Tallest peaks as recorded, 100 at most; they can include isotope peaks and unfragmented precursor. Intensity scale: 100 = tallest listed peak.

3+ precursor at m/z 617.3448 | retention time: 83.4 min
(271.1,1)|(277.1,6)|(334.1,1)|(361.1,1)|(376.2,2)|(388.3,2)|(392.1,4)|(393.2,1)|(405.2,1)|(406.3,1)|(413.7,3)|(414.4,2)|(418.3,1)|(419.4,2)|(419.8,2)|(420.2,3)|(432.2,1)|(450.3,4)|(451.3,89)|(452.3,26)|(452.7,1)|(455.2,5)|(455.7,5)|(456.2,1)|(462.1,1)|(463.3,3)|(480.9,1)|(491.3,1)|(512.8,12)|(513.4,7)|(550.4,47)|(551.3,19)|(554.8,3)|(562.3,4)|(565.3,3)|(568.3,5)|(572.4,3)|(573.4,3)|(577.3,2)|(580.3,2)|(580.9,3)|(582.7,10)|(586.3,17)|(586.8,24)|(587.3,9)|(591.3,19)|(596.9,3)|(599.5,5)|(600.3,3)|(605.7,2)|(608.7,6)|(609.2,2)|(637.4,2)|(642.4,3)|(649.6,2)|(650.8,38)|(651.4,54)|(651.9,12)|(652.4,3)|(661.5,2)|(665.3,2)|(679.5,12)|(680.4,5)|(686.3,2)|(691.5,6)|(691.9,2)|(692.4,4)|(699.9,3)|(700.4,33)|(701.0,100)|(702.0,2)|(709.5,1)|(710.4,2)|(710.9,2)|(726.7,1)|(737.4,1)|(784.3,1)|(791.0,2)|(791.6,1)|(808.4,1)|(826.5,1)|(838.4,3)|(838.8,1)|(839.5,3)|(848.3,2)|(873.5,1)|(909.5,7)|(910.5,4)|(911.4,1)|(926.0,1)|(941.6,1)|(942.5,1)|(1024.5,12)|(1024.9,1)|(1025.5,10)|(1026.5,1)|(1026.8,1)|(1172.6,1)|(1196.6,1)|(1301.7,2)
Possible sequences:
* [TMTpro]-TGVEFADFEVK[TMTpro] | firm, 99%
Theoretical neutral mass: 1849.0119 Da
Explained intensity: 48%
Bonds covered: 9 of 10
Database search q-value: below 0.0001
Protein: Uncharacterized protein (KY5_7203, A0A291QKK0)
Position in protein: 95-105
Species: Streptomyces formicae
Ions assigned:
413.7	y4++
451.3	y1
452.3	y1 iso1
455.2	b6++
463.3	b2
512.8	b7++
550.4	y2
551.3	y2 iso1
562.3	b3
577.3	b8-H2O++
580.3	y7++
586.8	b8++
650.8	b9++
679.5	y3
680.4	y3 iso1
691.5	b4
700.4	b10++
838.4	b5
909.5	b6
910.5	b6 iso1
1024.5	b7

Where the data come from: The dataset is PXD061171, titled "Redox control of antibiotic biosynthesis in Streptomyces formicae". Origin (species): Streptomyces formicae. Sample conditions: material: whole-cell biomass; medium: SFM agar; time: 5 days growth. enzyme=trypsin. Mass spectrometer: Orbitrap Eclipse. Fragmentation method: CID. Fragments were measured at unit resolution, so match them within 0.5 m/z.